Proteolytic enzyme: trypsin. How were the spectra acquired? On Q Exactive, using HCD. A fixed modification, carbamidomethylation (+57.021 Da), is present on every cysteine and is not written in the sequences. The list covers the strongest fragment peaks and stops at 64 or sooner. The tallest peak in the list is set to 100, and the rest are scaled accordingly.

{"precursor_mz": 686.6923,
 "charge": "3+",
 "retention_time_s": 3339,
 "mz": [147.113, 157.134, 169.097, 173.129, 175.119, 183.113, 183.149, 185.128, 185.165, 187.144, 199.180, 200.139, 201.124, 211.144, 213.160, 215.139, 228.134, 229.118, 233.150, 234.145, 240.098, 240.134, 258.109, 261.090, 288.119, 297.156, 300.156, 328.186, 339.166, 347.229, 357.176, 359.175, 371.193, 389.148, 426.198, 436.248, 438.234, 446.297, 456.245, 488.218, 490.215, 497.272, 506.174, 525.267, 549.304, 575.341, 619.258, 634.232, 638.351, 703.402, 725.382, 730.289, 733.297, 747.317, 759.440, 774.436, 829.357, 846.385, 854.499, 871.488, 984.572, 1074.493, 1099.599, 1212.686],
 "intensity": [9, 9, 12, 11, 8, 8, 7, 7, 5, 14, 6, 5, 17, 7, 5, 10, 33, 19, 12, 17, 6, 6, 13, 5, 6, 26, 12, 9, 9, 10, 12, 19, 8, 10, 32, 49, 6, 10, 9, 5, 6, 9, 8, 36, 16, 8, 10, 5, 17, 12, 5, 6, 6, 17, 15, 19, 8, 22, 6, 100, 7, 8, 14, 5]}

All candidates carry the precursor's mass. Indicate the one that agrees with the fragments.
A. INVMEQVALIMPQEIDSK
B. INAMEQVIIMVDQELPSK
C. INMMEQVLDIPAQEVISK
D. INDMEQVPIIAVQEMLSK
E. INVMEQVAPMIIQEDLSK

The answer is C. Number of matched b and y ions: 3 for A, 3 for B, 19 for C, 4 for D and 4 for E.

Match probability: 0.99
Assigned peaks: 147.113 -> y1, 169.097 -> int PA, 173.129 -> int IS-CO, 183.113 -> int IS-H2O, 183.149 -> int IP-CO, 185.165 -> int VL-CO, 200.139 -> a2, 201.124 -> int IS, 211.144 -> int IP, 213.160 -> int VL, 215.139 -> y4-NH3^2, 228.134 -> b2, 229.118 -> int LD, 234.145 -> y2, 240.098 -> int EQ-H2O, 258.109 -> int EQ, 261.090 -> int ME, 297.156 -> int PAQ, 328.186 -> int VLD, 339.166 -> int EQV-H2O, 347.229 -> y3, 357.176 -> int EQV, 359.175 -> b3, 389.148 -> int MEQ, 426.198 -> int PAQE, 436.248 -> y8^2, 446.297 -> y4, 456.245 -> int QVLD, 488.218 -> int MEQV, 490.215 -> b4, 506.174 -> int NMME, 525.267 -> int PAQEV, 575.341 -> y5, 619.258 -> b5, 638.351 -> int PAQEVI, 703.402 -> y6, 730.289 -> b6-NH3, 747.317 -> b6, 774.436 -> y7, 829.357 -> b7-NH3, 846.385 -> b7, 871.488 -> y8, 984.572 -> y9, 1074.493 -> b9, 1099.599 -> y10, 1212.686 -> y11